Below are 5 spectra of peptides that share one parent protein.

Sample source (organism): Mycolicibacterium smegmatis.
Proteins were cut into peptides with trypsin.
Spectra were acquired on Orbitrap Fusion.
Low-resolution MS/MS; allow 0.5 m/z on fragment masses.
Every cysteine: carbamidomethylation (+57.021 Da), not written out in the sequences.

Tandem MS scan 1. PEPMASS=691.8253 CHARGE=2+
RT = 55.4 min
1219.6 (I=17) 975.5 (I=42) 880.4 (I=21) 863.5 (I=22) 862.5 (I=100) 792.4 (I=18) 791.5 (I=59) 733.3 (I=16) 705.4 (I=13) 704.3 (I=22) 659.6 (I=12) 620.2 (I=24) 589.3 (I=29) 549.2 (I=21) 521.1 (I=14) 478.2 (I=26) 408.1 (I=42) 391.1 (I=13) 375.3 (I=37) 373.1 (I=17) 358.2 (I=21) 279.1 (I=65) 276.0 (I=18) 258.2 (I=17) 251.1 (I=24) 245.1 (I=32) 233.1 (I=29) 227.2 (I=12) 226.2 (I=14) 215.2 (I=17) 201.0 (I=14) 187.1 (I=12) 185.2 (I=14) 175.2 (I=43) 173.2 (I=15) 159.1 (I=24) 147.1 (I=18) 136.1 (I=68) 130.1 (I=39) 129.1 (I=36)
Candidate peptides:
#1 YDELASDVDLSR | 99%
Identified fragments:
862.5 y8
279.1 b2
791.5 y7
175.2 y1
408.1 b3
975.5 y9
375.3 y3
245.1 y2-NH3
589.3 y5
251.1 a2
704.3 y6
863.5 y8 M+1
358.2 y3-NH3
792.4 y7 M+1
1219.6 y11
521.1 b4
391.1 b3-NH3

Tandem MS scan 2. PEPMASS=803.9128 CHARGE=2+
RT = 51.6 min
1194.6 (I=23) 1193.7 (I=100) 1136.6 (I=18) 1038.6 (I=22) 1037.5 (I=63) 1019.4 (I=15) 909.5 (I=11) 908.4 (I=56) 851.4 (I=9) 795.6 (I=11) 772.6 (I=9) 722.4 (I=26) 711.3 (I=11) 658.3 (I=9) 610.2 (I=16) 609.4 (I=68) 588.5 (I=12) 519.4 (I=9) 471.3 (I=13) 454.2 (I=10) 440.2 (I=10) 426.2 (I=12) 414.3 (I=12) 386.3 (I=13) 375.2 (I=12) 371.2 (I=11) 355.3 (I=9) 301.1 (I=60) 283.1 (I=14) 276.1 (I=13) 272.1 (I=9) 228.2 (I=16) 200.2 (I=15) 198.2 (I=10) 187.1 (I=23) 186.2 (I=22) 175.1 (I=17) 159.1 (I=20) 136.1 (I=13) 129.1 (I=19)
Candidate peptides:
#1 DANIGVEGEIPHVTR | 99%
Identified fragments:
1193.7 y11
609.4 y5
1037.5 y9
301.1 b3
908.4 y8
722.4 y6
1194.6 y11 M+1
187.1 b2
1038.6 y9 M+1
159.1 a2
1136.6 y10
175.1 y1
610.2 y5 M+1
283.1 b3-H2O
471.3 b5
276.1 y2
414.3 b4
375.2 y3
426.2 y7 2+
711.3 y13 2+
909.5 y8 M+1
454.2 b5-NH3
519.4 y9 2+
851.4 y7

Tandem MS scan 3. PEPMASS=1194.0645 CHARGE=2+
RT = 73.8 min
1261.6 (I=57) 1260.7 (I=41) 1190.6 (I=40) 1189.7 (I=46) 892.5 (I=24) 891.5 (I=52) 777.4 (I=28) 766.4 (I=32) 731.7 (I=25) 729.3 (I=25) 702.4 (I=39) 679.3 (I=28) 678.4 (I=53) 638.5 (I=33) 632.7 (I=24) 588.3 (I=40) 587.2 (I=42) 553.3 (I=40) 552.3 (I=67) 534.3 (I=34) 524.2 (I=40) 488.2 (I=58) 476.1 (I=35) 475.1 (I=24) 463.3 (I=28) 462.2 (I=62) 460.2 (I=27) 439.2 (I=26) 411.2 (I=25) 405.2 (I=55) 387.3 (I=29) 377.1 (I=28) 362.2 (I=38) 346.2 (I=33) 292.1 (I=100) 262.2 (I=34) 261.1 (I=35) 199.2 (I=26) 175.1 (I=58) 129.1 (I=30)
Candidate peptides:
#1 SGM[Oxidation]IM[Oxidation]VDPTYAGQLNVTDTVSR | 99%
Identified fragments:
292.1 b3
552.3 b5
462.2 y4
175.1 y1
405.2 b4
678.4 y6
891.5 y8
1189.7 y11
1260.7 y12
524.2 a5
1190.6 y11 M+1
766.4 b7
387.3 b4-H2O
679.3 y6 M+1
377.1 a4
777.4 y7
892.5 y8 M+1

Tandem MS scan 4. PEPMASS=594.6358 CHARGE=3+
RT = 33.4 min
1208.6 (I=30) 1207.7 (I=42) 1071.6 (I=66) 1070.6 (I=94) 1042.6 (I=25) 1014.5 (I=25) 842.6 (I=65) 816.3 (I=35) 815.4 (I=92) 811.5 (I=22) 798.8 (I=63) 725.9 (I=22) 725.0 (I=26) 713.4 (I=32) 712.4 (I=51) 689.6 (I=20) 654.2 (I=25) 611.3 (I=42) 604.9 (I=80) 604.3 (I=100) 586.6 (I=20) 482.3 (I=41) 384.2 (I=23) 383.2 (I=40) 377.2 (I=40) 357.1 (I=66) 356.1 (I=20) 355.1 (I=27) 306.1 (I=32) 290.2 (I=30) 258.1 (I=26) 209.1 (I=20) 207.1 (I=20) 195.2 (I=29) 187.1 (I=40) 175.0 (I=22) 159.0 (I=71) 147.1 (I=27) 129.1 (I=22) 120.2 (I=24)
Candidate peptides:
#1 VSFAAVHGSDVTEVHAR | 99%
Identified fragments:
604.3 y11 2+
1070.6 y10 or b11
159.0 a2
798.8 y15 2+
712.4 y6 or b7
611.3 y5
1207.7 y11
482.3 y4
383.2 y3
187.1 b2
306.1 a3 or y5 2+
1208.6 y11 M+1
725.0 y14 2+
1042.6 a11
654.2 y12 2+
120.2 immonium F
175.0 y1
811.5 y7
586.6 b12 2+
689.6 y13 2+

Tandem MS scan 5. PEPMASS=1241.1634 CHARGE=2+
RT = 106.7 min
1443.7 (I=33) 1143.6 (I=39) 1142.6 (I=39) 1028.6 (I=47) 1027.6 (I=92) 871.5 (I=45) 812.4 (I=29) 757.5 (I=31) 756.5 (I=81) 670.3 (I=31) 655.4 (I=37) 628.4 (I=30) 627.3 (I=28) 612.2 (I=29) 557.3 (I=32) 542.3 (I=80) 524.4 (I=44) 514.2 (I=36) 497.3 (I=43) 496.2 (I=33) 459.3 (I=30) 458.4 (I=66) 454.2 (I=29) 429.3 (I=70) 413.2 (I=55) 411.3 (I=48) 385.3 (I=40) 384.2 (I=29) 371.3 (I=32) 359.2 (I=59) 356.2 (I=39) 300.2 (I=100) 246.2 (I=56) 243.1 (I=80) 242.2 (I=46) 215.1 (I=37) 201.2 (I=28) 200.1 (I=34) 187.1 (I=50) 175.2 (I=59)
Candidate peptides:
#1 IELGEIQAALSDVDGVDQAVVIAR | 99%
Identified fragments:
1027.6 y10
756.5 y7
542.3 b5
243.1 b2
458.4 y4
175.2 y1
359.2 y3
246.2 y2
413.2 b4
1028.6 y10 M+1
871.5 y8
524.4 b5-H2O
385.3 a4
1142.6 y11
356.2 b3
655.4 b6
215.1 a2
1443.7 y14
557.3 y5
757.5 y7 M+1
628.4 y6
612.2 y12-H2O 2+
627.3 a6

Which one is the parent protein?
Linear gramicidin synthetase subunit D (mps2, Q3L891).